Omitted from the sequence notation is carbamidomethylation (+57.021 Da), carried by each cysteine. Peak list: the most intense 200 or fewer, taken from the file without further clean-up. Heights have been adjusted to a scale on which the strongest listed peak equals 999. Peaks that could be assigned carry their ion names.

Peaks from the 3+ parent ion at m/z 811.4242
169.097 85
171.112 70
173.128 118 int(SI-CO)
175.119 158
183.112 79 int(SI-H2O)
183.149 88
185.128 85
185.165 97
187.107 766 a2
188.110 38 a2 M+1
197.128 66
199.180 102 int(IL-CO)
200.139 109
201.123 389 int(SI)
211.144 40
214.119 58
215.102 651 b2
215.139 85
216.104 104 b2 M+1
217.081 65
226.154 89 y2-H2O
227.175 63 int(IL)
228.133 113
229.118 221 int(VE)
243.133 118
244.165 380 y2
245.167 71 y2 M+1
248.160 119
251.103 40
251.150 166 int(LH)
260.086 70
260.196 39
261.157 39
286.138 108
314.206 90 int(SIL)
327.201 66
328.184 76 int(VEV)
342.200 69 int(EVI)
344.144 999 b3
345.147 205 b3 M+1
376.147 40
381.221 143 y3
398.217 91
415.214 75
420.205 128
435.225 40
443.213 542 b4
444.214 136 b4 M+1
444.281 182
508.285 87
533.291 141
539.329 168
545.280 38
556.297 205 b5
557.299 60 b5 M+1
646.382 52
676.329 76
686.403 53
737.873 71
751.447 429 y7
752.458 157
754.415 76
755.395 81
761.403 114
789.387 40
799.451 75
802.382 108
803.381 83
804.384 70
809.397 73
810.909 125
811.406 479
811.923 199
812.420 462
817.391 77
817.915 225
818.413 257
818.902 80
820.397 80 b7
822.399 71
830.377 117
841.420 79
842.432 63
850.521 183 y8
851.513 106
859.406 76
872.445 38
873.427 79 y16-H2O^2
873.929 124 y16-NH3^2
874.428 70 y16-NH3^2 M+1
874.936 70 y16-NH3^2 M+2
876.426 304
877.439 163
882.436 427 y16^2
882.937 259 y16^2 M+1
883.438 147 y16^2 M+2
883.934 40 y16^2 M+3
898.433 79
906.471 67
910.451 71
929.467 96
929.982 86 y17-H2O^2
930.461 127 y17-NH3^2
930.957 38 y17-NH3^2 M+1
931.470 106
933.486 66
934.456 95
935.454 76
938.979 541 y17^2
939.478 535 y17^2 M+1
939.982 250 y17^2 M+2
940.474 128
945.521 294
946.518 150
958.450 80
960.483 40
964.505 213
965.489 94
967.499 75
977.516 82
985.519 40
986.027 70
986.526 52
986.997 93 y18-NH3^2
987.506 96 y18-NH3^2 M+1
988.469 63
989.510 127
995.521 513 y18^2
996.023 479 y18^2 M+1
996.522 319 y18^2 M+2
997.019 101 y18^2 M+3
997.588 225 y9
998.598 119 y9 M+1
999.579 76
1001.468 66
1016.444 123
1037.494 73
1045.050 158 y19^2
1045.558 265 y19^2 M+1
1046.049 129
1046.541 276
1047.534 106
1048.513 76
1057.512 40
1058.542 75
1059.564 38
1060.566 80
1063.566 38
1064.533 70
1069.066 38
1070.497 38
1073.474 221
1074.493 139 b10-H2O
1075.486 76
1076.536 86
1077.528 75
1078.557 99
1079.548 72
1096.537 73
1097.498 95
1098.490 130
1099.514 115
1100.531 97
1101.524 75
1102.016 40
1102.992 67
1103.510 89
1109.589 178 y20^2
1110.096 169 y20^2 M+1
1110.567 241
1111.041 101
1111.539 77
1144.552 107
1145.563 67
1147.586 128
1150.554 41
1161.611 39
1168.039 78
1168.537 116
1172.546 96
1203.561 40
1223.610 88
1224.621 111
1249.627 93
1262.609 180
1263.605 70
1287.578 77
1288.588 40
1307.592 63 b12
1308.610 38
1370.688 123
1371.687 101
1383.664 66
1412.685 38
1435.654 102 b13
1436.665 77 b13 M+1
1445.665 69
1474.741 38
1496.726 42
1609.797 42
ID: DVEVILESANNTQFVGSILHPK plus a sodium ion in place of a proton (+21.982 Da), site not determined - 0.90

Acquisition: The specimen is from Nasonia vitripennis. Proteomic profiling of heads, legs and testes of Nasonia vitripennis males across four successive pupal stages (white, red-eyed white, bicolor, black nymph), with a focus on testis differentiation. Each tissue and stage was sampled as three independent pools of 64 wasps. The protease here was trypsin. Run on Q Exactive HF.